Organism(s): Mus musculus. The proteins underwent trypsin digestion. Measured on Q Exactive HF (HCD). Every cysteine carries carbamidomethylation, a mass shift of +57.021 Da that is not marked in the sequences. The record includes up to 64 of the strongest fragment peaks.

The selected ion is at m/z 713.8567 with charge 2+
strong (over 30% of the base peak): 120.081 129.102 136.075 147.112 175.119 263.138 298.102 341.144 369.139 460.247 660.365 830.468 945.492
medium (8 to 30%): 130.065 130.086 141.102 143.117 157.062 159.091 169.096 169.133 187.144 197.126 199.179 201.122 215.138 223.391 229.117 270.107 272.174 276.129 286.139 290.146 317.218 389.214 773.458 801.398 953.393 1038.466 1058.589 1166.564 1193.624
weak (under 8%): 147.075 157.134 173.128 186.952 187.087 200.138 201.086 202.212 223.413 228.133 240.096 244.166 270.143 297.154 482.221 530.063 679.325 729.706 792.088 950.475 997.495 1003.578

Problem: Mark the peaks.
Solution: 369.139 b4, 945.492 y9, 175.119 y1, 298.102 b3, 660.365 y6, 830.468 y8, 341.144 a4, 460.247 y4, 270.107 a3, 389.214 y3, 215.138 int(IT), 290.146 y2, 187.144 int(IT-CO), 1058.589 y10, 773.458 y7, 201.122 int(TV), 197.126 int(IT-H2O), 229.117 int(LD), 286.139 int(LDG), 173.128 int(TV-CO), 482.221 b5

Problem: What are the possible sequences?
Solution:
#1 [-17.0265]-QDAALDGITVAVDR	99%

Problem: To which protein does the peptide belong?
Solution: Synaptosomal-associated protein 47 (Snap47, Q8R570), residues 384 to 397.

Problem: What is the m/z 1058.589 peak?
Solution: m/z: 1058.589 | Ion: y10 | Description: the last 10 residues (LDGITVAVDR), charge 1+

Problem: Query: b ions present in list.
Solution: b3, b4 and b5.